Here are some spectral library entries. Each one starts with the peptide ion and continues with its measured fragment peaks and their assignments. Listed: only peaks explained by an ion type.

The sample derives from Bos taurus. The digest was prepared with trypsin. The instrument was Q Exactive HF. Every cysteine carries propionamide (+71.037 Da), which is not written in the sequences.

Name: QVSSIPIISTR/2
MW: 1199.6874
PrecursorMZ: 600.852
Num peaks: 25
84.045 8 immonium Q-NH3
86.097 100 immonium L/I
101.072 8 a1
175.119 23 y1
183.113 13 internal SI-H2O
187.108 6 internal VS
199.181 4 internal II-CO
200.139 24 a2
201.123 15 internal SI
210.123 6 b2-H2O
211.109 5 b2-NH3
211.144 5 internal IP
227.177 4 internal II
228.133 13 b2
298.141 7 b3-NH3
343.714 6 y6++
363.201 6 y3
384.191 4 b4-H2O
476.284 6 y4
497.280 4 b5-H2O
591.845 19 p-H2O++
686.419 63 y6
799.494 4 y7
886.545 7 y8
973.565 31 y9
Assignment confidence: 99%

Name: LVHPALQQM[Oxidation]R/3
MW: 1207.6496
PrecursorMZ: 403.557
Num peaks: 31
84.045 31 immonium Q-NH3
86.097 100 immonium L/I
101.071 31 immonium Q
110.071 26 immonium H
141.102 3 internal PA-CO
158.092 6 y1-NH3
169.097 6 internal PA
175.119 55 y1
185.164 11 a2
235.118 7 internal HP
237.134 22 internal VH
259.658 9 b5++
306.157 8 internal HPA
322.156 9 y2
332.209 6 b3-H2O
350.218 39 b3
386.216 45 y3-CH4SO
419.238 4 internal HPAL
421.715 5 y7-NH3++
430.226 5 y7++
447.268 4 b4
450.212 27 y3
490.315 5 a5
514.275 9 y4-CH4SO
518.308 38 b5
561.245 17 y4-NH3
578.271 9 y4
631.391 16 b6
795.441 7 y7-CH4SO
842.419 6 y7-NH3
859.439 6 y7
Assignment confidence: 99%